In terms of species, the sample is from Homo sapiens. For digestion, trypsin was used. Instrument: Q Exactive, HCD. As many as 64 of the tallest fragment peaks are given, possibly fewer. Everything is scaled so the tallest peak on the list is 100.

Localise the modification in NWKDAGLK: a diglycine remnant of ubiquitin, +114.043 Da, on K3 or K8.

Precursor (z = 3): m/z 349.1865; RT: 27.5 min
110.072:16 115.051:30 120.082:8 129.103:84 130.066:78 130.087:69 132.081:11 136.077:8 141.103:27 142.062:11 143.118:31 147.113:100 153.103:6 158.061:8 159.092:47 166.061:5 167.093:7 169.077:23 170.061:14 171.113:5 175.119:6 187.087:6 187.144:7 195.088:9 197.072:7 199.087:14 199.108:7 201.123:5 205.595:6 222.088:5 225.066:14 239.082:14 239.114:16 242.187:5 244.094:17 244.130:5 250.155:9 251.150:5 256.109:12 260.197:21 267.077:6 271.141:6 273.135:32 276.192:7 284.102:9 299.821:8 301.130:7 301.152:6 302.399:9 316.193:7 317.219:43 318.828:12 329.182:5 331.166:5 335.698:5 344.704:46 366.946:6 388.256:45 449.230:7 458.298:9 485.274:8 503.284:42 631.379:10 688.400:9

ion(s): y1+ at 147.113, y3+ at 317.219 and y4+ at 388.256 | fits: K3 | does not fit: K8. The site is K3: NWK[GG]DAGLK.

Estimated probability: 0.99
What each peak is: {"129.103": "y1-H2O+", "130.087": "y1-NH3+", "147.113": "y1+", "159.092": "imm W", "242.187": "y2-H2O+", "244.094": "internal DAG", "260.197": "y2+", "273.135": "a2+", "284.102": "b2-NH3+", "301.130": "b2+", "317.219": "y3+", "388.256": "y4+", "485.274": "y5-H2O+", "503.284": "y5+"}